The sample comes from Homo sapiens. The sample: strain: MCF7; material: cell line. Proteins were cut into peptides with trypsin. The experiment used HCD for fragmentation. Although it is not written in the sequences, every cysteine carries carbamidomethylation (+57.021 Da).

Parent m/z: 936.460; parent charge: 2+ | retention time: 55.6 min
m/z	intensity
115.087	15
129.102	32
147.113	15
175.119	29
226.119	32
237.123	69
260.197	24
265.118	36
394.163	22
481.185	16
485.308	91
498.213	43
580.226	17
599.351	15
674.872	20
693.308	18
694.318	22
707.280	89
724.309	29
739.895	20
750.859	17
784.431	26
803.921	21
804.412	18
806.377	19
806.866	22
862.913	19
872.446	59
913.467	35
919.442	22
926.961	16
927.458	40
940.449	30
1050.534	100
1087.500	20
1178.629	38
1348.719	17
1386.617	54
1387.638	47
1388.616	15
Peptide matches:
1. TYEEGLKHEANNPQLK as its M+1 isotope [highly likely, 90%]
Formula: C81H127N23O28
Cleavages seen: 12 of 15
From protein: Stress-induced-phosphoprotein 1 (STIP1, P31948)
Peak assignments: 129.102 = y(1)-H2O+, 147.113 = y(1)+, 226.119 = int. PQ, 237.123 = a(2)+, 260.197 = y(2)+, 265.118 = b(2)+, 394.163 = b(3)+, 485.308 = y(4)+, 580.226 = b(5)+, 599.351 = y(5)+, 674.872 = y(12)++, 693.308 = b(6)+, 784.431 = y(7)+, 803.921 = y(14)++, 806.377 = b(14)++, 862.913 = b(15)++, 913.467 = y(8)+, 926.961 = precursor-H2O++, 927.458 = precursor-NH3++, 940.449 = b(8)-H2O+, 1050.534 = y(9)+, 1087.500 = b(9)+, 1178.629 = y(10)+, 1348.719 = y(12)+, 1386.617 = b(12)+